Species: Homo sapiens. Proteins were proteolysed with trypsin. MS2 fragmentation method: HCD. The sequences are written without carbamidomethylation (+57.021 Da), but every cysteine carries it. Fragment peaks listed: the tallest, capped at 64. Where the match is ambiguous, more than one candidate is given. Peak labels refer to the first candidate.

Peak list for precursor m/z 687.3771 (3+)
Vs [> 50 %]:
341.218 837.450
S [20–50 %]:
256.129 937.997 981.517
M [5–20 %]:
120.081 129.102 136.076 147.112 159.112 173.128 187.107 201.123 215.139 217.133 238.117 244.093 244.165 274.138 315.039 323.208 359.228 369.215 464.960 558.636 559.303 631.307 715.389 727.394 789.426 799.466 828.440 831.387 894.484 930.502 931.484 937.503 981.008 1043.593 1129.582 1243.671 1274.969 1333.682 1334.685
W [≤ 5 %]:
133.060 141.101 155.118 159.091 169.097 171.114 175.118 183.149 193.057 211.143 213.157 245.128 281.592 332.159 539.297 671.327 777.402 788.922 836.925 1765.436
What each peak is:
y_15++	837.450
y_3+	341.218
b_3-H2O+	256.129
y_17++ isotope	937.997
a_2+	159.112
y_8+	930.502
y_1-H2O+	129.102
y_15-H2O++	828.440
b_3+	274.138
b_2+	187.107
y_17++	937.503
F immonium	120.081
y_9+	1043.593
y_2+	244.165
SL-CO internal	173.128
PF-CO internal	217.133
SL internal	201.123
y_13++	715.389
y_3-H2O+	323.208
y_14++ isotope	789.426
PFSVEA internal	631.307
y_1+	147.112
y_7+	799.466
y_11+	1243.671
b_4-H2O+	369.215
y_18++	981.008
y_14++	788.922
LP-CO internal	183.149
y_3++	171.114
PF internal	245.128
PFS internal	332.159
b_2-H2O+	169.097
LP internal	211.143
Peptide candidates: {"VSSLPFSVEALMSDKKPPK": "99%"}
Modified residues: none
Molecular formula: C93H154N22O28S
Calculated mass: 2059.1024 Da
Source protein: Homeobox protein MSX-2 (MSX2, P35548)
Protein's organism: Homo sapiens
Neutral mass: 2059.109 Da
Order taken from the database: S7-V8, E9-A10, S13-K16